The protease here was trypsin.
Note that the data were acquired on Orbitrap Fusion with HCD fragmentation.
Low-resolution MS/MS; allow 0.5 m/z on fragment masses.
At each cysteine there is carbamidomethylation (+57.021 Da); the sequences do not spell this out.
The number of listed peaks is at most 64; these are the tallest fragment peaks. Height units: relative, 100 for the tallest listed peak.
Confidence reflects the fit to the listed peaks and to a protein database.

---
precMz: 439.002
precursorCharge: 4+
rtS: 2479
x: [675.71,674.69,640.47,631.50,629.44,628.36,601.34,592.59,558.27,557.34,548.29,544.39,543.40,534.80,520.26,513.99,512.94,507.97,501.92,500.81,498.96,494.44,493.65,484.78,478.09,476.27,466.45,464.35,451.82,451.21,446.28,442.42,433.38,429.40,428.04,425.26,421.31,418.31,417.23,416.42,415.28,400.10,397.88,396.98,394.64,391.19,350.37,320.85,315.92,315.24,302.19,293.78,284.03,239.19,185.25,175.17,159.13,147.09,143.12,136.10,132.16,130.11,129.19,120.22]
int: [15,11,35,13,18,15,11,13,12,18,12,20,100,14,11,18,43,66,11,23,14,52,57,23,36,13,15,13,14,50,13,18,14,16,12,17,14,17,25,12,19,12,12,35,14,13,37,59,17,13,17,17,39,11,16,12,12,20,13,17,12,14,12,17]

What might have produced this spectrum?
SGTRKEELLVPPDALK (confidence 0.99)

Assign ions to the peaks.
y5	543.40
b9^2	507.97
y6^2	320.85
b8^2	451.21
y6	640.47
y1	147.09
y5 isotope	544.39
b10^2	557.34
y4	446.28